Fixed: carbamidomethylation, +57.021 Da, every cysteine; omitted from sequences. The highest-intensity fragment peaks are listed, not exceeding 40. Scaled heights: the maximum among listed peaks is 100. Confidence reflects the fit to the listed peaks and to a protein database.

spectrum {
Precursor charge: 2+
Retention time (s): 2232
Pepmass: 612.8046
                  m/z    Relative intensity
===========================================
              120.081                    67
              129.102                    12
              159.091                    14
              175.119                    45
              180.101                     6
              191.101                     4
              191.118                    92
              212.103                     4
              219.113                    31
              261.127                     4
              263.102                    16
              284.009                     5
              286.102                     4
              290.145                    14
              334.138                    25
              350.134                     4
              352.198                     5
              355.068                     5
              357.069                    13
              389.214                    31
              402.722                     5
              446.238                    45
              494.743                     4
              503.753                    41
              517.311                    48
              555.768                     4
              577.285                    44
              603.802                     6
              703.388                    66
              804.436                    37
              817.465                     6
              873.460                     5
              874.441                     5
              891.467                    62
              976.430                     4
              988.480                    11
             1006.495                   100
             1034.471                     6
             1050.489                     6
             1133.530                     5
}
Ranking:
* AFDSTWKVDR (99%)
Chemical formula: C55H81N15O17
Precursor mass error: +0.9 ppm
Matched intensity: 91%
Backbone bonds with an ion: 9 of 9
Precursor neutral mass: 1223.595 Da
Annotated peaks: {"1006.495": "y_8", "191.118": "a_2", "120.081": "imm F", "703.388": "y_5", "891.467": "y_7", "517.311": "y_4", "446.238": "y_7²⁺", "175.119": "y_1", "577.285": "y_9²⁺", "503.753": "y_8²⁺", "804.436": "y_6", "219.113": "b_2", "389.214": "y_3", "334.138": "b_3", "263.102": "int FD", "290.145": "y_2", "159.091": "imm W", "988.480": "y_8-H2O", "1050.489": "b_9", "603.802": "parent-H2O²⁺", "873.460": "y_7-H2O", "352.198": "y_5²⁺", "402.722": "y_6²⁺", "874.441": "y_7-NH3", "350.134": "int FDS", "494.743": "y_8-H2O²⁺"}

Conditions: Sample origin: Homo sapiens. The peptides result from digestion with trypsin. Peptides were fragmented with HCD.